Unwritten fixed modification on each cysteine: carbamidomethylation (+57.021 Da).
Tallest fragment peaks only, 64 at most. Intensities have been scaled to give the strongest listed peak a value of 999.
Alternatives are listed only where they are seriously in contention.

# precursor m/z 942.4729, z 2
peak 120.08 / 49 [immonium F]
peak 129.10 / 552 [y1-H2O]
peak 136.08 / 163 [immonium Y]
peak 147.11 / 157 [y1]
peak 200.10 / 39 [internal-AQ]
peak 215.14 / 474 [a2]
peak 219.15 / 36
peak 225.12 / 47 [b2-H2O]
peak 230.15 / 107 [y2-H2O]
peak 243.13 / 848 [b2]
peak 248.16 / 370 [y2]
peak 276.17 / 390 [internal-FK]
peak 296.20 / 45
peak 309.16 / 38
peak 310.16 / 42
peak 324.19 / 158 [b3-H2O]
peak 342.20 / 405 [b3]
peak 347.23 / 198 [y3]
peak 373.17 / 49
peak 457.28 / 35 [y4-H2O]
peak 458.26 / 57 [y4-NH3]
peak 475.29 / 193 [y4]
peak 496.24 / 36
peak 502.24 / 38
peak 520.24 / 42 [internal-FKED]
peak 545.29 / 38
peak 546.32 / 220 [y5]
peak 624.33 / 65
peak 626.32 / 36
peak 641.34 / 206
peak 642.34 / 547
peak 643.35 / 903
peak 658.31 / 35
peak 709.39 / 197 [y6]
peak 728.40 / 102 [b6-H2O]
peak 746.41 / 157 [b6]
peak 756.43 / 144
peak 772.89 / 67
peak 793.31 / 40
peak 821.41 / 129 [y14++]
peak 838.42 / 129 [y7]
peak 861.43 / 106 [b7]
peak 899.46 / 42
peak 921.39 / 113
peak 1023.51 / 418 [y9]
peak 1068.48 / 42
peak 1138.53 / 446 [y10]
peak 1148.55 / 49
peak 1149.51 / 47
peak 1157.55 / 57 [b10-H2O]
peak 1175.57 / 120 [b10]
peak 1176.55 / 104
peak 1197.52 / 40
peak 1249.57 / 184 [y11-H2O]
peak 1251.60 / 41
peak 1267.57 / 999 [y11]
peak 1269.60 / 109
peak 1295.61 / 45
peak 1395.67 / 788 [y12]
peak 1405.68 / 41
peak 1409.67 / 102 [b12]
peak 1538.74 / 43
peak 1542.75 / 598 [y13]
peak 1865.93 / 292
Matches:
1. ELVFKEDGQEYAQVTK (prob. 99%)
Modified residues: none; Formula: C84H130N20O29; Theoretical neutral mass: 1882.9313 Da; Share of listed intensity explained: 73%; Bond coverage: 13 of 15; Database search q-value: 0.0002; Protein match: Eukaryotic translation initiation factor 4C (LOC118267011, A0A2H1WP48); Species: Spodoptera frugiperda; Measured neutral mass: 1882.931 Da; Order taken from the database: E1-L2, G8-Q9

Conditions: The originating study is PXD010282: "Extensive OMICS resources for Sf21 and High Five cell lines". The study's record names Spodoptera frugiperda and Trichoplusia ni. The proteins underwent trypsin digestion. Processing: isotope clusters collapsed and converted to charge 1; other peaks left as measured.